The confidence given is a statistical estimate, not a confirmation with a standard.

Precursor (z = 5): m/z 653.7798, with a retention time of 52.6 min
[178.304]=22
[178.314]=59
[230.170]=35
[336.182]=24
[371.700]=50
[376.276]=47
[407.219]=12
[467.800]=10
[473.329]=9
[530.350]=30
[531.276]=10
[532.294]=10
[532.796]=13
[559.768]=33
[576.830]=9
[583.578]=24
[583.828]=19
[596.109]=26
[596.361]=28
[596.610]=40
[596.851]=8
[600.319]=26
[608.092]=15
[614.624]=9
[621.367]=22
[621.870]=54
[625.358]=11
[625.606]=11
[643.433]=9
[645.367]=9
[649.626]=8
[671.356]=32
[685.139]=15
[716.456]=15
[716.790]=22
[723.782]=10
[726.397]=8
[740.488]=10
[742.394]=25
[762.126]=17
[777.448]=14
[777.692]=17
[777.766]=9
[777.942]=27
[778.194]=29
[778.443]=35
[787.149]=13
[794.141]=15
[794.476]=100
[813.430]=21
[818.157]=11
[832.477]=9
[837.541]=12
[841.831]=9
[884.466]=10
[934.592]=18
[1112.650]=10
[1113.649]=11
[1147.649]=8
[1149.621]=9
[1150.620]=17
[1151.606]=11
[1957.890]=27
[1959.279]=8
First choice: [TMT6plex]-DSPAAAAAPDGATATK[TMT6plex]PK[TMT6plex]PPPIGPK[TMT6plex] with a sodium ion in place of a proton (+21.982 Da); the site is not settled [90%]
Peak labels: y1 +K[TMT6plex] (376.276); y2 +P (473.329); y3 +G (530.350); y4 +I (643.433); y5 +P (740.488); y6 +P (837.541); y7 +P (934.592); y7^2+ (467.800); y15^3+ (716.456); y16^3+ +D[Cation:Na] (762.126); y17^3+ +P (794.476); y18^3+ +A (818.157); y19^3+ +A (841.831); b4 (600.319); b5 +A (671.356); b6 +A (742.394); b7 +A (813.430); b8 +A (884.466); b18^3+ (777.766); intact tag (230.170); y15^3+ 13C (716.790)

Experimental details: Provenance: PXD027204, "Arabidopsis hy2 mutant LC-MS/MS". The sample was obtained from Arabidopsis thaliana. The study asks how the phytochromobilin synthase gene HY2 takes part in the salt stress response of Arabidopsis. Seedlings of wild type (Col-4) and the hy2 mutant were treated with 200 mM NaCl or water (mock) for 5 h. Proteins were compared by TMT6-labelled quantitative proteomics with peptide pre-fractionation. Digested with trypsin. Spectra were recorded on Orbitrap Fusion Lumos using HCD fragmentation.